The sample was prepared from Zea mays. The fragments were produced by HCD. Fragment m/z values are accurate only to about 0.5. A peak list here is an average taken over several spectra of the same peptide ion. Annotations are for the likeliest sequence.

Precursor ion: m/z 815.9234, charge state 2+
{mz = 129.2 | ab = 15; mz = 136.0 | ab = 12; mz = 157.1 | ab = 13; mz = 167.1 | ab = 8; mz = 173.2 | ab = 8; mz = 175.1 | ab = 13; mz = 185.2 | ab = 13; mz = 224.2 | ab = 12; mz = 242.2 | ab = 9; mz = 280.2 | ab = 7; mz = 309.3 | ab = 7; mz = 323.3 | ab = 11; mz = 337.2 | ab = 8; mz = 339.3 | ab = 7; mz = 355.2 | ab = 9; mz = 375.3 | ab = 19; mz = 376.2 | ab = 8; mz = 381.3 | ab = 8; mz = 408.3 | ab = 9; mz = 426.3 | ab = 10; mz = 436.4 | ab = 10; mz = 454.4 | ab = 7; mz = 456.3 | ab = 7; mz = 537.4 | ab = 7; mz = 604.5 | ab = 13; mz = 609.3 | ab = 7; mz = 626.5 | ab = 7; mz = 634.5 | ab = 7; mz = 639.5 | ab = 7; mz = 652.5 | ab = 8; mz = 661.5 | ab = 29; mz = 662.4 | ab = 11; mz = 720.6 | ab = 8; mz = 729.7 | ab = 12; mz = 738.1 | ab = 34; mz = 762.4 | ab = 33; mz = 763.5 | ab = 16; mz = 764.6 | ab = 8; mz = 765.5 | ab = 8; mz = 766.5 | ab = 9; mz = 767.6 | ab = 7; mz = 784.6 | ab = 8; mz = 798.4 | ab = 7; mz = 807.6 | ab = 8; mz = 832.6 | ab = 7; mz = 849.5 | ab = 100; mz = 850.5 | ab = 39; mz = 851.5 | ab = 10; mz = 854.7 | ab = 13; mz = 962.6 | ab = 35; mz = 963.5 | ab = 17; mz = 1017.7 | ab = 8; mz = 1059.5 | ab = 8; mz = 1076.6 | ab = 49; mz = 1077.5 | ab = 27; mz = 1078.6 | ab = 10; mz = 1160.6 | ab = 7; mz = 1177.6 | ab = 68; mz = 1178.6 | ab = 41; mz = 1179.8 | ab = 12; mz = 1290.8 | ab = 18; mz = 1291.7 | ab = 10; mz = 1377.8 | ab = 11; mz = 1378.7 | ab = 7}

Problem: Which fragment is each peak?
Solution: 175.1: y(1); 375.3: y(3); 604.5: y(6); 661.5: y(7); 762.4: y(8); 849.5: y(9); 962.6: y(10); 1076.6: y(11); 1177.6: y(12); 1290.8: y(13); 1377.8: y(14); 738.1: y(15)^2; 766.5: y(16)^2; 157.1: b(2); 454.4: b(5); 1059.5: y(11)-NH3; 1160.6: y(12)-NH3; 323.3: b(4)-H2O; 436.4: b(5)-H2O; 537.4: b(6)-H2O; 652.5: b(7)-NH3; 129.2: a(2); 426.3: a(5); 662.4: y(7)+i; 763.5: y(8)+i; 850.5: y(9)+i; 963.5: y(10)+i; 1077.5: y(11)+i; 1178.6: y(12)+i; 1291.7: y(13)+i; 1378.7: y(14)+i

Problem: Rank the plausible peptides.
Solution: VGPSLTNLSTGGGDLSR
Estimated confidence: 99%

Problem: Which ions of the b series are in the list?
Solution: b2 and b5.

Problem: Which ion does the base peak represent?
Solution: The ion at m/z 849.5 is y(9), corresponding to the last 9 residues (STGGGDLSR), charge 1+.

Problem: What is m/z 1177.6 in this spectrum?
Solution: That's y(12) at m/z 1177.6, in other words the last 12 residues (TNLSTGGGDLSR), charge 1+.

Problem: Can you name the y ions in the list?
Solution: y1, y3, y6, y7, y8, y9, y10, y11, y12, y13, y14, y15 and y16.